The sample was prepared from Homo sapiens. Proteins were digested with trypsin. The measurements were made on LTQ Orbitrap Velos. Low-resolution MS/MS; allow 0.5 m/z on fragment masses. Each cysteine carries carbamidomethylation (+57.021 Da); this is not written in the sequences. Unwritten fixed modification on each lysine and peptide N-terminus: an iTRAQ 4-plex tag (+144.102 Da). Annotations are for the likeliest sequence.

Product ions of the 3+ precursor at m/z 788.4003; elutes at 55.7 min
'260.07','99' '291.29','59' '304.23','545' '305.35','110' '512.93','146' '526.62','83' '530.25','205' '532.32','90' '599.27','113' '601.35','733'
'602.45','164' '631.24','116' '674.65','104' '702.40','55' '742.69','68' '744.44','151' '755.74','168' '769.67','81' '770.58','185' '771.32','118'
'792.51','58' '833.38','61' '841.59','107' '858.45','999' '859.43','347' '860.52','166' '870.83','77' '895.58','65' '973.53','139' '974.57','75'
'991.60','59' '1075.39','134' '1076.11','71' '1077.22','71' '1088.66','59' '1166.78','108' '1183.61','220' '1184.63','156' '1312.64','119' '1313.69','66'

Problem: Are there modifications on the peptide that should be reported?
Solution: Yes. On the peptide: phosphorylation on S3.

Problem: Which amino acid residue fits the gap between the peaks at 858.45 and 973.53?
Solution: The two peaks differ by 115.08; this matches aspartate (D), residue mass 115.03.

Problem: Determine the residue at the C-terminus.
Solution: It is arginine (R).

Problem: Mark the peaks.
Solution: 260.07: b1+, 304.23: y2+, 526.62: b6++, 530.25: y4+, 532.32: b2+, 601.35: b3-H3PO4+, 602.45: b3-H3PO4+ isotope, 631.24: y5+, 702.40: y16+++, 744.44: y6+, 755.74: p-H3PO4+++, 833.38: y14++, 858.45: y7+, 859.43: y7+ isotope, 895.58: b5+, 973.53: y8+, 974.57: y8+ isotope, 1183.61: y10+, 1184.63: y10+ isotope, 1312.64: y11+, 1313.69: y11+ isotope

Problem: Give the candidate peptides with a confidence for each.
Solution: DKS(+79.97)PVREPIDNLTPEER [0.99]